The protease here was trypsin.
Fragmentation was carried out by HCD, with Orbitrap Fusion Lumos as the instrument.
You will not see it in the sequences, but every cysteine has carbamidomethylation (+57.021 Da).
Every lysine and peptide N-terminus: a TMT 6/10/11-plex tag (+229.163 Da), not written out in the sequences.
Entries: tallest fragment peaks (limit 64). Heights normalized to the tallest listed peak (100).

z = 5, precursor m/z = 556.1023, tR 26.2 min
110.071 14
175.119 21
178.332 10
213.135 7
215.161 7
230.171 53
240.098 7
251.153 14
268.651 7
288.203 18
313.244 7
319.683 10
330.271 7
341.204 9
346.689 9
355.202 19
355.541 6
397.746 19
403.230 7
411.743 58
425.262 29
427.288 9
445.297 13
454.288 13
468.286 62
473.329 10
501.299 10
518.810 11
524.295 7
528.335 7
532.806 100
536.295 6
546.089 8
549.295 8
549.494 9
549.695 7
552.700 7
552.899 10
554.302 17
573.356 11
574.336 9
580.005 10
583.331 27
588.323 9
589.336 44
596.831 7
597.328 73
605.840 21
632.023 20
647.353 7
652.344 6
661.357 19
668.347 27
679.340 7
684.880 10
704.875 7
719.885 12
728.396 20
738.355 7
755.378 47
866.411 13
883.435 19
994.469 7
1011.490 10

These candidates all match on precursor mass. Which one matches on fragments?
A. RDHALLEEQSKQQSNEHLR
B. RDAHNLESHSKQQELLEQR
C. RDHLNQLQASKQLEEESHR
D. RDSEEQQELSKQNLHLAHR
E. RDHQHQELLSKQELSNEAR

Answer: A (RDHALLEEQSKQQSNEHLR).

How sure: very strong
What each peak is: 110.071 = Imm-H | 175.119 = y1 | 213.135 = y3 2+ | 230.171 = cleaved tag | 251.153 = b2 2+ | 268.651 = y4-H2O 2+ | 288.203 = y2 | 319.683 = b3 2+ | 346.689 = b4-NH3 2+ | 355.202 = b4 2+ | 355.541 = b7 3+ | 403.230 = b5-NH3 2+ | 411.743 = b5 2+ | 425.262 = y3 | 427.288 = internal-SK-H2O | 445.297 = internal-SK | 468.286 = b6 2+ | 501.299 = b2 | 524.295 = b7-NH3 2+ | 532.806 = b7 2+ | 536.295 = y4-H2O | 552.700 = prec-NH3 5+ | 552.899 = prec-NH3 5+ isotope | 554.302 = y4 | 573.356 = internal-QSK | 588.323 = b8-H2O 2+ | 589.336 = b11 3+ | 597.328 = b8 2+ | 632.023 = b12 3+ | 652.344 = y14 3+ | 661.357 = b9 2+ | 668.347 = y5 | 684.880 = y9 2+ | 704.875 = b10 2+ | 719.885 = y10-NH3 2+ | 728.396 = y10 2+ | 738.355 = y6-NH3 | 755.378 = y6 | 866.411 = y7-NH3 | 883.435 = y7 | 994.469 = y8-NH3 | 1011.490 = y8